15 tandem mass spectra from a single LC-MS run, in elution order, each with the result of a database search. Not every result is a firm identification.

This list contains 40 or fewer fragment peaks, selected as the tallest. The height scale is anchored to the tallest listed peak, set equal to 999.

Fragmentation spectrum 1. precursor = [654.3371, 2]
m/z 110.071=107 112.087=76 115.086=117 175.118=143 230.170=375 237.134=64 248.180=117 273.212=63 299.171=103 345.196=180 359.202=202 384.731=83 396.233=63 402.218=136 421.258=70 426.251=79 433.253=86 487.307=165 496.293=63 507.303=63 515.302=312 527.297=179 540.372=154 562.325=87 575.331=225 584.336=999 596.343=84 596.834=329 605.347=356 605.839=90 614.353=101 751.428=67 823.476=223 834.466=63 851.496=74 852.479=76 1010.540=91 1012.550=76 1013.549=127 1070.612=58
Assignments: {"imm. R-NH3": 112.087, "y1+": 175.118, "cleaved tag": 230.170, "b1+": 345.196, "y3+": 359.202, "b5++": 384.731, "b2+": 402.218, "b6-H3PO4++": 426.251, "y8-H3PO4++": 433.253, "a3+": 487.307, "b3+": 515.302, "precursor-H3PO4++": 605.347, "b5-NH3+": 751.428, "b6-H3PO4+": 851.496}
Best match: (+229.16)-DGLPRT(+79.97)PSR
Probability correct: 0.98

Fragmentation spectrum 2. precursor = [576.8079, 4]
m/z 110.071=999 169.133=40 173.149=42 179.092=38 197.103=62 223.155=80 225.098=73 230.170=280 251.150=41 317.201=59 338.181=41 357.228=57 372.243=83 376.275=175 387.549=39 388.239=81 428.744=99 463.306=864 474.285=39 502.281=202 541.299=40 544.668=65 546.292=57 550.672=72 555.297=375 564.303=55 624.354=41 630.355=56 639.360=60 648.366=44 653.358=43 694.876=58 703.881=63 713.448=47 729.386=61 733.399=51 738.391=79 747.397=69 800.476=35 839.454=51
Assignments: {"imm. H": 110.071, "int. SH-CO": 197.103, "y2-H2O++": 223.155, "int. SH": 225.098, "cleaved tag": 230.170, "int. HI": 251.150, "b1+": 317.201, "int. SHI": 338.181, "y4++": 357.228, "y1+": 376.275, "b2+": 388.239, "b6++": 428.744, "y2+": 463.306, "a3+": 474.285, "b3+": 502.281, "b9-H3PO4++": 555.297, "b11-H3PO4++": 653.358, "b12-H3PO4++": 703.881, "y4+": 713.448, "b13-H3PO4++": 747.397, "y5+": 800.476, "b6-NH3+": 839.454}
Best match: (+229.16)-SANPTRPSS(+79.97)PVTSHISK(+229.16)
Probability correct: 0.85
Alternatives: (+229.16)-SANPTRPS(+79.97)SPVTSHISK(+229.16) [0.10]
Positional isomers that this scan does not fully resolve.

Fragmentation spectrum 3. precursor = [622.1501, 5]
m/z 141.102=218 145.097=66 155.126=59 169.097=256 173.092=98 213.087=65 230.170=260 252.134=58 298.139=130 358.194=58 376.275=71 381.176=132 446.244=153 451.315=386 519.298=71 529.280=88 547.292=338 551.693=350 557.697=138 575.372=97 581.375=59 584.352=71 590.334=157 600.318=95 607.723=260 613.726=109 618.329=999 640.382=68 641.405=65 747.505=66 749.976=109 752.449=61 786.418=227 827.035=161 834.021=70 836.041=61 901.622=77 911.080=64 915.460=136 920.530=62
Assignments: {"int. AP-CO": 141.102, "int. TA-CO": 145.097, "int. AP": 169.097, "int. TA": 173.092, "cleaved tag": 230.170, "int. PAE": 298.139, "y1+": 376.275, "b2+": 446.244, "y4++": 451.315, "a3+": 519.298, "b3-H2O+": 529.280, "b3+": 547.292, "y9+++": 584.352, "a4+": 590.334, "b4-H2O+": 600.318, "b4+": 618.329, "y11+++": 640.382, "b6+": 786.418, "y9-H3PO4++": 827.035, "y4+": 901.622, "y11-H3PO4++": 911.080, "b7+": 915.460}
Best match: (+229.16)-SETAPAETATPAPVEK(+229.16)S(+79.97)PAK(+229.16)K(+229.16)
Probability correct: 0.80
Alternatives: (+229.16)-SETAPAETAT(+79.97)PAPVEK(+229.16)SPAK(+229.16)K(+229.16) [0.05]
Positional isomers that this scan does not fully resolve.

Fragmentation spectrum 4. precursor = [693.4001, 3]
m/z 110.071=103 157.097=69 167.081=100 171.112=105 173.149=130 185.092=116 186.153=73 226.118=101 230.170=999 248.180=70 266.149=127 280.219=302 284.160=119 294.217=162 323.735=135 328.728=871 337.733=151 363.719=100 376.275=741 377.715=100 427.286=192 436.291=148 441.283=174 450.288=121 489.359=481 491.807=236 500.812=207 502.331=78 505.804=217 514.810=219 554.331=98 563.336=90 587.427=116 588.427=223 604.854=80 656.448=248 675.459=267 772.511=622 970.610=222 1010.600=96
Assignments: {"int. PS-CO": 157.097, "int. PS-H2O": 167.081, "int. PS": 185.092, "int. PQ": 226.118, "cleaved tag": 230.170, "int. PSV-H2O": 266.149, "int. PSV": 284.160, "b1++": 294.217, "b2-H3PO4++": 328.728, "y1+": 376.275, "b2++": 377.715, "b4-H3PO4++": 441.283, "y2+": 489.359, "b5-H3PO4++": 505.804, "b6-H3PO4++": 554.331, "b1+": 587.427, "y3+": 588.427, "b7-H3PO4++": 604.854, "b2-H3PO4+": 656.448, "y4+": 675.459, "y5+": 772.511, "y7+": 970.610, "b5-H3PO4+": 1010.600}
Best match: (+229.16)-K(+229.16)S(+79.97)PQEPTPSVIK(+229.16)
Probability correct: 0.99

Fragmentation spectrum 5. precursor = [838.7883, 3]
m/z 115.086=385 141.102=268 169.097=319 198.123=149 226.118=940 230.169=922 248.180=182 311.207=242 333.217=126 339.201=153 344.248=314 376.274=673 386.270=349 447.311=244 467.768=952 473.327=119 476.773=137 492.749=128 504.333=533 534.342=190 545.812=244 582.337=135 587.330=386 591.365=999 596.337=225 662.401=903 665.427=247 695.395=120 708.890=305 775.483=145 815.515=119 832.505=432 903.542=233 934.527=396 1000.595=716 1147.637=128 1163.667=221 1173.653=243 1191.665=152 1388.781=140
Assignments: {"int. PA-CO": 141.102, "int. PA": 169.097, "int. PQ-CO": 198.123, "int. PQ": 226.118, "cleaved tag": 230.169, "b4-H3PO4++": 333.217, "int. PAGL": 339.201, "y1+": 376.274, "b1+": 386.270, "y2+": 447.311, "b7-H3PO4++": 467.768, "y3+": 504.333, "b9-H3PO4++": 545.812, "y4+": 591.365, "b10-H3PO4++": 596.337, "y5+": 662.401, "b4-H3PO4+": 665.427, "b12-H3PO4++": 708.890, "y6+": 775.483, "y7+": 832.505, "y8+": 903.542, "b7-H3PO4+": 934.527, "y9+": 1000.595, "b10-H3PO4+": 1191.665}
Best match: (+229.16)-RPLS(+79.97)GPDVGTPQPAGLASGAK(+229.16)
Probability correct: 0.99

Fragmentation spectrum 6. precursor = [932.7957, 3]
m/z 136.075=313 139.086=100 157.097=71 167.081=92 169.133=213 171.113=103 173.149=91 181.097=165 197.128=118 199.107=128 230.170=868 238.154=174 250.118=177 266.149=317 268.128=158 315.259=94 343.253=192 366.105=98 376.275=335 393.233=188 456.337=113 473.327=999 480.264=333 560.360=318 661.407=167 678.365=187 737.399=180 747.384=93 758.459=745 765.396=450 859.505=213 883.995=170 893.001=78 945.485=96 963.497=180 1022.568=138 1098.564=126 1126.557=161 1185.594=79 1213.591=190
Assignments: {"imm. Y": 136.075, "int. PV-CO": 169.133, "int. PT-CO": 171.113, "int. PT-H2O": 181.097, "int. PV": 197.128, "int. PT": 199.107, "cleaved tag": 230.170, "int. PTS(+79.97)": 366.105, "y1+": 376.275, "b1+": 393.233, "y2+": 473.327, "b2+": 480.264, "y3+": 560.360, "y4+": 661.407, "b4+": 678.365, "a5+": 737.399, "b5-H2O+": 747.384, "y5+": 758.459, "b5+": 765.396, "y6+": 859.505, "b7-H2O+": 945.485, "b7+": 963.497, "y7+": 1022.568, "a8+": 1098.564, "b8+": 1126.557, "a9+": 1185.594, "b9+": 1213.591}
Best match: (+229.16)-YSPTSPTYSPTS(+79.97)PVYTPTSPK(+229.16)
Probability correct: 0.85
Alternatives: (+229.16)-YSPTSPTYSPT(+79.97)SPVYTPTSPK(+229.16) [0.10]
Positional isomers that this scan does not fully resolve.

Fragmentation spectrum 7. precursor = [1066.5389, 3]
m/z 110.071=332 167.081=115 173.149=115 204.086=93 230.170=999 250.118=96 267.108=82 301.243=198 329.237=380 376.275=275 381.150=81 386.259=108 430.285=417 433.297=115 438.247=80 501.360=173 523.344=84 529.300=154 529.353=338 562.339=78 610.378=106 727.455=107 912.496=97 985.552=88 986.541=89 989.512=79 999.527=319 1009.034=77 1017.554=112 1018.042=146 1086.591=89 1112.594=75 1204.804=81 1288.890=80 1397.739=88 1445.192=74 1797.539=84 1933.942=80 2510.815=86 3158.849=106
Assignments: {"imm. H": 110.071, "cleaved tag": 230.170, "int. HE": 267.108, "a1+": 301.243, "b1+": 329.237, "y1+": 376.275, "int. HEN": 381.150, "b2+": 430.285, "a3+": 501.360, "y2+": 523.344, "b3+": 529.353, "y3+": 610.378, "b5+": 727.455, "y6+": 912.496, "b8+": 985.552, "y7+": 999.527, "b9+": 1086.591, "b12-H3PO4+": 1397.739}
Best match: (+229.16)-VTVPTSGNTIES(+79.97)PLHENISNSTSFK(+229.16)
Probability correct: 0.98

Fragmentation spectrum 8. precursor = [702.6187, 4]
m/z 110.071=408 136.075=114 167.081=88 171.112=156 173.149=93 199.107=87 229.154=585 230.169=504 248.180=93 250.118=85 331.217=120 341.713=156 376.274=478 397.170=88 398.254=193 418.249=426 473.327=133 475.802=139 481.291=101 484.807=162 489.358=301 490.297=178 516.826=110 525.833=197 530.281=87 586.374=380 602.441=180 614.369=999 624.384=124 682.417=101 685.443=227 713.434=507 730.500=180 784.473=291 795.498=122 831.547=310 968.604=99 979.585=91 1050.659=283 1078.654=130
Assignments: {"imm. H": 110.071, "int. VA": 171.112, "int. PT": 199.107, "cleaved tag": 230.169, "b1+": 331.217, "y1+": 376.274, "b2+": 418.249, "y6-H2O++": 475.802, "y6++": 484.807, "y2+": 489.358, "a4+": 586.374, "y3+": 602.441, "b4+": 614.369, "y9-H3PO4++": 624.384, "a5+": 685.443, "b5+": 713.434, "y4+": 730.500, "b6+": 784.473, "y5+": 831.547, "y6+": 968.604}
Best match: (+229.16)-TSPVVAPTSEPS(+79.97)S(+79.97)PLHTQLLK(+229.16)
Probability correct: 0.40
Alternatives: (+229.16)-TSPVVAPTS(+79.97)EPSS(+79.97)PLHTQLLK(+229.16) [0.30]; (+229.16)-TSPVVAPT(+79.97)SEPSS(+79.97)PLHTQLLK(+229.16) [0.25]
Positional isomers that this scan does not fully resolve.

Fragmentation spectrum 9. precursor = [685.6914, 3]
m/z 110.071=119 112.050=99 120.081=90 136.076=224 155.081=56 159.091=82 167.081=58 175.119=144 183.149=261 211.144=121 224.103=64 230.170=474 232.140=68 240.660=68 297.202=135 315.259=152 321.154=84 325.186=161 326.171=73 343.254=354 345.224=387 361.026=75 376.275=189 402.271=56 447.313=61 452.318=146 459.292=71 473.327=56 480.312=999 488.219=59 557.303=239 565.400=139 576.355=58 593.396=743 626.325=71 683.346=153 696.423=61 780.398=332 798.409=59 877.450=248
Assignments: {"imm. H": 110.071, "imm. Y": 136.076, "int. PG": 155.081, "y1+": 175.119, "int. LP-CO": 183.149, "int. LP": 211.144, "cleaved tag": 230.170, "y2+": 232.140, "b2++": 240.660, "b3++": 297.202, "a1+": 315.259, "int. PLN": 325.186, "int. PDL": 326.171, "b1+": 343.254, "y3+": 345.224, "b5++": 402.271, "a2+": 452.318, "b6++": 459.292, "b2+": 480.312, "y9++": 488.219, "y5+": 557.303, "a3+": 565.400, "b3+": 593.396, "y6-H3PO4+": 626.325, "y7-H3PO4+": 683.346, "y8-H3PO4+": 780.398, "b12++": 798.409, "y9-H3PO4+": 877.450}
Best match: (+229.16)-IHLPLNYPPGS(+79.97)PDLGR
Probability correct: 0.99

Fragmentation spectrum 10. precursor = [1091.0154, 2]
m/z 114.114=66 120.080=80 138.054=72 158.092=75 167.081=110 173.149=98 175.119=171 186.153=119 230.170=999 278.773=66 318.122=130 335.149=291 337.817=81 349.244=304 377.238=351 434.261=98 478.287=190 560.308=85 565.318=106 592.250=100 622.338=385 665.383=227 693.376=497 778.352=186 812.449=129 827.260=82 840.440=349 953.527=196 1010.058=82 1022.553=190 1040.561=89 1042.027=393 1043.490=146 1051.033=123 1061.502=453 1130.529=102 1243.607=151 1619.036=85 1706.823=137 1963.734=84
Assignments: {"imm. F": 120.080, "y1-NH3+": 158.092, "y1+": 175.119, "cleaved tag": 230.170, "y2-NH3+": 318.122, "y2+": 335.149, "a1+": 349.244, "b1+": 377.238, "b2+": 478.287, "b3+": 565.318, "y4+": 592.250, "b4+": 622.338, "a5+": 665.383, "b5+": 693.376, "y6+": 778.352, "a6+": 812.449, "b6+": 840.440, "b7+": 953.527, "b8-H3PO4+": 1022.553, "precursor-H3PO4++": 1042.027, "y9-H2O+": 1043.490, "y9+": 1061.502, "y10-H3PO4+": 1130.529, "y11-H3PO4+": 1243.607, "y16-H3PO4+": 1706.823}
Best match: (+229.16)-FTSGAFLS(+79.97)PSVSVQEC(+57.02)R
Probability correct: 0.80
Alternatives: (+229.16)-FTSGAFLSPS(+79.97)VSVQEC(+57.02)R [0.20]
Positional isomers that this scan does not fully resolve.

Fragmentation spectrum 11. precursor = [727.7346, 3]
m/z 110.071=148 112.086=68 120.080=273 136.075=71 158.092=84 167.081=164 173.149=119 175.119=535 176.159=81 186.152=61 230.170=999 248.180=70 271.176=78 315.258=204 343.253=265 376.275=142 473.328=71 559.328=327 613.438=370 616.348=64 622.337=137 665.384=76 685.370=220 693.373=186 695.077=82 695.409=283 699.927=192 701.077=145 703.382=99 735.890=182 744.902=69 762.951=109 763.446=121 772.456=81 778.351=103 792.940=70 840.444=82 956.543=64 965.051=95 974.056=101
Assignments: {"imm. R-NH3": 112.086, "y1-NH3+": 158.092, "y1+": 175.119, "cleaved tag": 230.170, "y2-NH3+": 271.176, "a1+": 315.258, "b1+": 343.253, "b3+": 559.328, "y5+": 613.438, "b4+": 616.348, "b5-H3PO4+": 685.370, "precursor-H3PO4+++": 695.077, "y10++": 699.927, "b10-H3PO4++": 735.890, "y12-H3PO4++": 762.951, "y12-H3PO4++ isotope": 763.446}
Best match: (+229.16)-ITDGS(+79.97)PSK(+229.16)EDLLVLR
Probability correct: 0.80
Alternatives: (+229.16)-ITDGSPS(+79.97)K(+229.16)EDLLVLR [0.10]
Positional isomers that this scan does not fully resolve.

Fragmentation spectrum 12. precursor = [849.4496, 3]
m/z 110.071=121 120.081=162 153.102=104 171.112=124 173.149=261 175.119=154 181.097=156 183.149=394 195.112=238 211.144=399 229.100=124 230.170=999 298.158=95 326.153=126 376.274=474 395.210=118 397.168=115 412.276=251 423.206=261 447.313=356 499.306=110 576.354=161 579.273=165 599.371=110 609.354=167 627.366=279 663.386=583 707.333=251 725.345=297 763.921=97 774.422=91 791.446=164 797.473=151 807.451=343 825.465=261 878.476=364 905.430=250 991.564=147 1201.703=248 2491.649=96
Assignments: {"int. PI-CO": 183.149, "int. PP": 195.112, "int. PI": 211.144, "int. PM": 229.100, "cleaved tag": 230.170, "int. PPM": 326.153, "y1+": 376.274, "b1+": 397.168, "b2-H3PO4+": 412.276, "int. PPPM": 423.206, "y2+": 447.313, "b3-H3PO4+": 499.306, "y3+": 576.354, "b3-H2O+": 579.273, "b4-H3PO4+": 627.366, "y4+": 663.386, "b4-H2O+": 707.333, "b4+": 725.345, "y12++": 763.921, "y5-NH3+": 774.422, "y5+": 791.446, "b6-H3PO4+": 825.465, "y6+": 878.476, "b6-H2O+": 905.430, "y7+": 991.564, "y9+": 1201.703}
Best match: (+229.16)-S(+79.97)LSQPTPPPMPILSQSEAK(+229.16)
Probability correct: 0.99

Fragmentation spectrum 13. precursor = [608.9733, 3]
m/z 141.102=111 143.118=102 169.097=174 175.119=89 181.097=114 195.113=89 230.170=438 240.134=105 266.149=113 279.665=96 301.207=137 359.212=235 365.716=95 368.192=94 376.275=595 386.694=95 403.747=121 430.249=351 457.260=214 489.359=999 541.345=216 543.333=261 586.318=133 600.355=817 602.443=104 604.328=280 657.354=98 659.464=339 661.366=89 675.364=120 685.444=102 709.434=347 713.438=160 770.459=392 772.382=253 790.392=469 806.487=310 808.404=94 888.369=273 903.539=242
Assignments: {"cleaved tag": 230.170, "b1+": 301.207, "y1+": 376.275, "b3-H3PO4+": 457.260, "y2+": 489.359, "y3+": 602.443, "b4-H3PO4+": 604.328, "y4+": 659.464, "b5-H3PO4+": 675.364, "b6-H3PO4+": 790.392, "b6+": 888.369}
Best match: (+229.16)-ASS(+79.97)FADMM(+15.99)GILK(+229.16)
Probability correct: 0.55
Alternatives: (+229.16)-AS(+79.97)SFADMM(+15.99)GILK(+229.16) [0.30]; (+229.16)-ASS(+79.97)FADM(+15.99)MGILK(+229.16) [0.10]
Positional isomers that this scan does not fully resolve.

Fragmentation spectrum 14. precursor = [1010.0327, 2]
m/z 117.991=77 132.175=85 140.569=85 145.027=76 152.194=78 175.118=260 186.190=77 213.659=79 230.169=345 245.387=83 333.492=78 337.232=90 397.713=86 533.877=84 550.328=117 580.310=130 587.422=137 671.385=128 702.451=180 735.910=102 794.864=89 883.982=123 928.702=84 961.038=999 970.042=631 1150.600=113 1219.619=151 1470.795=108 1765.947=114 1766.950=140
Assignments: {"y1+": 175.118, "cleaved tag": 230.169, "b6-H3PO4++": 550.328, "y4+": 580.310, "b1+": 587.422, "b8-H3PO4++": 671.385, "b2+": 702.451, "b9-H3PO4++": 735.910, "precursor-H3PO4++": 961.038, "y9+": 1150.600, "y10-H3PO4+": 1219.619, "b9-H3PO4+": 1470.795}
Best match: (+229.16)-K(+229.16)DS(+79.97)LSQLEEYLR
Probability correct: 0.90
Alternatives: (+229.16)-K(+229.16)DSLS(+79.97)QLEEYLR [0.10]
Positional isomers that this scan does not fully resolve.

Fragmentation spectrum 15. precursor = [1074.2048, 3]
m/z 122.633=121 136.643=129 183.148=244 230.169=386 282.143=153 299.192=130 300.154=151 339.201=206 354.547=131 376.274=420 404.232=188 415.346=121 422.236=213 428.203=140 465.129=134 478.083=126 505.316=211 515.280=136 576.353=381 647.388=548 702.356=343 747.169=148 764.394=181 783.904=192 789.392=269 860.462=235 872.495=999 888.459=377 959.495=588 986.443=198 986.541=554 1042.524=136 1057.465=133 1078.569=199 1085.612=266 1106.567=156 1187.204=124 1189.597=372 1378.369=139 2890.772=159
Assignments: {"cleaved tag": 230.169, "int. GLE-H2O": 282.143, "int. GLE": 300.154, "int. PLQ": 339.201, "y1+": 376.274, "b2+": 404.232, "y2+": 505.316, "y3+": 576.353, "y4+": 647.388, "b6-H3PO4+": 702.356, "b7-H3PO4+": 789.392, "y6+": 872.495, "b8-H3PO4+": 888.459, "b9-H3PO4+": 959.495, "b8+": 986.443, "y7+": 986.541, "b9+": 1057.465, "y8+": 1085.612, "b10-H3PO4+": 1106.567}
Best match: (+229.16)-SSGTAS(+79.97)SVAFT(+79.97)PLQGLEIVNPQAAEK(+229.16)
Probability correct: 0.60
Alternatives: (+229.16)-SSGT(+79.97)ASSVAFT(+79.97)PLQGLEIVNPQAAEK(+229.16) [0.20]; (+229.16)-SSGTASS(+79.97)VAFT(+79.97)PLQGLEIVNPQAAEK(+229.16) [0.10]; (+229.16)-S(+79.97)SGTASSVAFT(+79.97)PLQGLEIVNPQAAEK(+229.16) [0.05]
Positional isomers that this scan does not fully resolve.

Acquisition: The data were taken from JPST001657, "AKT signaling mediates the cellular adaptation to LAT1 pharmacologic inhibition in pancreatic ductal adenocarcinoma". Organism: Homo sapiens. The peptides result from digestion with trypsin. Spectra were acquired on Q Exactive.